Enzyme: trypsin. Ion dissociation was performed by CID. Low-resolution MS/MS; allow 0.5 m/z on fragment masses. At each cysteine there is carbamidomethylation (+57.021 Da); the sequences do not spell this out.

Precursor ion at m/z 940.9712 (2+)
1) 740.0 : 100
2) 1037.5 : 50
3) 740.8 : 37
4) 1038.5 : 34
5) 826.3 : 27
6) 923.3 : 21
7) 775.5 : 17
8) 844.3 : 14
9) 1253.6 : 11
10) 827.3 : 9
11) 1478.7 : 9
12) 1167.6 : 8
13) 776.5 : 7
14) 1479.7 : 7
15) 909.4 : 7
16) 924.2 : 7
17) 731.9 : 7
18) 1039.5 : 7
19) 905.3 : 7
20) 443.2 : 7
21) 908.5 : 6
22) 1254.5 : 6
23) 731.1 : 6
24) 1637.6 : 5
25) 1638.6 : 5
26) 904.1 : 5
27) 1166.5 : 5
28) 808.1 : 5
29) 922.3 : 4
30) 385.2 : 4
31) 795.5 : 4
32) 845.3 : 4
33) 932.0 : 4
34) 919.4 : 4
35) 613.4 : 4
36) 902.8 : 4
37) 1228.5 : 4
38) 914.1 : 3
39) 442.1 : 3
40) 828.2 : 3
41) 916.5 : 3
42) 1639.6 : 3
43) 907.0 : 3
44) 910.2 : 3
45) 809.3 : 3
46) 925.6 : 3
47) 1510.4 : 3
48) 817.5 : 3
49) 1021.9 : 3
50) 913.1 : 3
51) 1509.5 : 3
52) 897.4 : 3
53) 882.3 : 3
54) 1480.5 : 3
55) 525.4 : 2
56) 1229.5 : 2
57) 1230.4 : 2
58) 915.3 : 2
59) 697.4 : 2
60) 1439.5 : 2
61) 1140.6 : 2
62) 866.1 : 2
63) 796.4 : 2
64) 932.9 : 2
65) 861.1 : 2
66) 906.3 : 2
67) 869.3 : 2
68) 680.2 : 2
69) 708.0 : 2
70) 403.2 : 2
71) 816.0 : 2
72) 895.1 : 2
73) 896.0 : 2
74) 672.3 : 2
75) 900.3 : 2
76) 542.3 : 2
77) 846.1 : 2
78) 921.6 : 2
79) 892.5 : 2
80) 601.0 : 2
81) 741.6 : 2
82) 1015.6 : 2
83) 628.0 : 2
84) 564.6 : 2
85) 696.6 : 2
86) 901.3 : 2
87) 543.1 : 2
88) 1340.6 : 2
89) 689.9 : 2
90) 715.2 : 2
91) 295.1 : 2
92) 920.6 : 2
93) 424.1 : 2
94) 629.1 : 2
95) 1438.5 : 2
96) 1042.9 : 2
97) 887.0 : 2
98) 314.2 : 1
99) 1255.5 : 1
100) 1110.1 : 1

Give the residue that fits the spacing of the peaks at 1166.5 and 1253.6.
The residue mass of serine (S) is 87.0, which matches the gap of 87.1.

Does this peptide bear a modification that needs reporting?
No, there is none to report.

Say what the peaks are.
385.2 (b4-18), 403.2 (b4), 443.2 (y4), 542.3 (y5), 613.4 (y6), 697.4 (b7-18), 740.0 (y14^2+), 775.5 (y15^2+), 826.3 (b8-18), 844.3 (b8), 845.3 (b8 M+1), 923.3 (b9-18), 924.2 (b9-18 M+1), 932.0 (precursor-18^2+), 1037.5 (y10), 1038.5 (y10 M+1), 1140.6 (b11), 1166.5 (y11), 1253.6 (y12), 1254.5 (y12 M+1), 1478.7 (y14), 1479.7 (y14 M+1), 1637.6 (b16), 1638.6 (b16 M+1)

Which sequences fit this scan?
TETAPQSEPQAQAVAQPK
Match confidence: very high
Competing matches: -